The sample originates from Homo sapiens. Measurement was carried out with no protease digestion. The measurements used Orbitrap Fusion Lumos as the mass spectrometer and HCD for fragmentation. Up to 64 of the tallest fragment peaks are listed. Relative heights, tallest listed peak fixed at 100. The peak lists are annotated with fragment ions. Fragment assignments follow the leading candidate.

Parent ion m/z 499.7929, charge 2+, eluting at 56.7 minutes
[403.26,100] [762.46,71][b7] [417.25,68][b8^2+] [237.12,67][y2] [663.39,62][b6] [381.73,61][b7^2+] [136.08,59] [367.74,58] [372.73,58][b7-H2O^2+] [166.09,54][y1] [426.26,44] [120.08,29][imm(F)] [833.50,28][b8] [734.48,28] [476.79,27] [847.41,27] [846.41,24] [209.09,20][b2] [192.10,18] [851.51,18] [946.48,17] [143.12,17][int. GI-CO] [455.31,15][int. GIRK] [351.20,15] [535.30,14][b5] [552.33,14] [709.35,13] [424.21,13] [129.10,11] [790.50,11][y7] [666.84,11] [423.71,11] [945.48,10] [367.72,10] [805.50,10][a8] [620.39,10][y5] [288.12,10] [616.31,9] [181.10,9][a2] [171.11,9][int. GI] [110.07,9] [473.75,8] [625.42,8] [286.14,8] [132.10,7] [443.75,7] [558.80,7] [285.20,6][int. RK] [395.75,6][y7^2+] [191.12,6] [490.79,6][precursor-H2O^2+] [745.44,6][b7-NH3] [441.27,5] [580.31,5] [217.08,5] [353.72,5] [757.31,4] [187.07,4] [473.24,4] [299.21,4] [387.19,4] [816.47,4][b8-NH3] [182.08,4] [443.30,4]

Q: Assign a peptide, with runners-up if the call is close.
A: [Gln->pyro-Glu]-QPGIRKVAF
Estimated confidence: almost certain, 99%

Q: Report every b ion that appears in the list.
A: b2, b5, b6, b7 and b8.

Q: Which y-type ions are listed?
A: y1, y2, y5 and y7.

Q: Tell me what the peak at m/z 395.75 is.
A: m/z 395.75 is assigned as y7^2+, that is, the last 7 residues (GIRKVAF), charge 2+.

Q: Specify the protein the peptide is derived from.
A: Aldehyde dehydrogenase family 16 member A1 (ALDH16A1, Q8IZ83), residues 240 to 248.